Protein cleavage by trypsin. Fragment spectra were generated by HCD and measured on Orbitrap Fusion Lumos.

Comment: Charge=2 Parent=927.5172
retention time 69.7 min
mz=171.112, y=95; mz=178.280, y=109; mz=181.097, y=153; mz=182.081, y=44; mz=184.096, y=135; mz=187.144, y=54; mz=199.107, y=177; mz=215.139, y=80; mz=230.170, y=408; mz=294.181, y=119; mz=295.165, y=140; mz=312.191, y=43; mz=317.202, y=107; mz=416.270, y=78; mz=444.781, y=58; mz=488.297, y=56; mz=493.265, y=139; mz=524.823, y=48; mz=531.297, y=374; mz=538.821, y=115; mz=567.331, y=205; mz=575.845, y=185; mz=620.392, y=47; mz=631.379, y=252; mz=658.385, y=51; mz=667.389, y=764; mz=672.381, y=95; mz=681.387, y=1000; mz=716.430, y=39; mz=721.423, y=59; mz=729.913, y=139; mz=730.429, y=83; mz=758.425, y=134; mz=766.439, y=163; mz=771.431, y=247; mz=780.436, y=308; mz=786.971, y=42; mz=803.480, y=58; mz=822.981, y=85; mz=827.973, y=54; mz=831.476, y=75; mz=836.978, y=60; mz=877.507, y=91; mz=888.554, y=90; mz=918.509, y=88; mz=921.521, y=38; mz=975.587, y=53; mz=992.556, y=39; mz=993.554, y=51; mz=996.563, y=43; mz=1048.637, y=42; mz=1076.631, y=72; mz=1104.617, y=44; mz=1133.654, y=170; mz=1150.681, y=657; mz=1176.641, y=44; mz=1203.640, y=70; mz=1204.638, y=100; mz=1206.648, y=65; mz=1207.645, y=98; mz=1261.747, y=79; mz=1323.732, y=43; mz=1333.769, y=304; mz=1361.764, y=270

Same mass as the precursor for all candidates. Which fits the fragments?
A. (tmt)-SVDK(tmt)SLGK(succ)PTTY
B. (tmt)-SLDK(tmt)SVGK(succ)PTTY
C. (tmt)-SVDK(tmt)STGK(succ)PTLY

The answer is C. Count the b and y ions that match: 8 for A, 3 for B and 18 for C.

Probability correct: 90%
Ions assigned:
| m/z | ion |
|---|---|
| 171.112 | int. PT-CO |
| 181.097 | int. PT-H2O |
| 182.081 | y1 |
| 187.144 | int. TL-CO |
| 199.107 | int. PT |
| 215.139 | int. TL |
| 230.170 | whole tag |
| 294.181 | int. PTL-H2O |
| 295.165 | y2 |
| 312.191 | int. PTL |
| 317.202 | b1 |
| 416.270 | b2 |
| 493.265 | y4 |
| 531.297 | b3 |
| 538.821 | b6++ |
| 567.331 | b7++ |
| 672.381 | b8-H2O++ |
| 681.387 | b8++ |
| 729.913 | b9++ |
| 771.431 | b10-H2O++ |
| 780.436 | b10++ |
| 827.973 | b11-H2O++ |
| 836.978 | b11++ |
| 888.554 | b4 |
| 918.509 | p-H2O++ |
| 975.587 | b5 |
| 1048.637 | a6 |
| 1076.631 | b6 |
| 1133.654 | b7 |
| 1323.732 | y9 |
| 1333.769 | a8 |
| 1361.764 | b8 |